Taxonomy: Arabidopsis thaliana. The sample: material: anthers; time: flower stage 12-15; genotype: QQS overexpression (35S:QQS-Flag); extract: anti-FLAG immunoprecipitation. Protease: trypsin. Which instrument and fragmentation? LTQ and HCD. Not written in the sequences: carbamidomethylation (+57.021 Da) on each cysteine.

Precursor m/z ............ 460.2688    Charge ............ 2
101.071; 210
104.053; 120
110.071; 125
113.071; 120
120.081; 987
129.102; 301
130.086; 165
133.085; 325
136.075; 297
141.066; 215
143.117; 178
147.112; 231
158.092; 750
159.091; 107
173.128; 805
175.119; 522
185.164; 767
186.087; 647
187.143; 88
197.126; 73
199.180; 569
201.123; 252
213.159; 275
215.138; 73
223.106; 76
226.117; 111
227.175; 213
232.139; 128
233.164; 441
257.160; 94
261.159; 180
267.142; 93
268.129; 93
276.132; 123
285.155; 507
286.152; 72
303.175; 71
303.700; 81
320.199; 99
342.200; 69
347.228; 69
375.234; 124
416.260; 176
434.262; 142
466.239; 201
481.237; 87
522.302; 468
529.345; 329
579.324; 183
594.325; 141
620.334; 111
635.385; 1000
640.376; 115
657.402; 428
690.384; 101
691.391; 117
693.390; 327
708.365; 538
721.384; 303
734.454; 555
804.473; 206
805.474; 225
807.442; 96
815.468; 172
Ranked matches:
#1 NAVLFTVR	good, 90%
Modified residues: none
Elemental formula: C42H70N12O11
Intensity explained: 35%
Cleavage: one end was not made by the enzyme
Interpreted peaks:
y5: 635.385
imm F: 120.081
a2: 158.092
b2: 186.087
y6: 734.454
y1: 175.119
b3: 285.155
y4: 522.302
y3: 375.234
a3: 257.160
b3-NH3: 268.129
b3-H2O: 267.142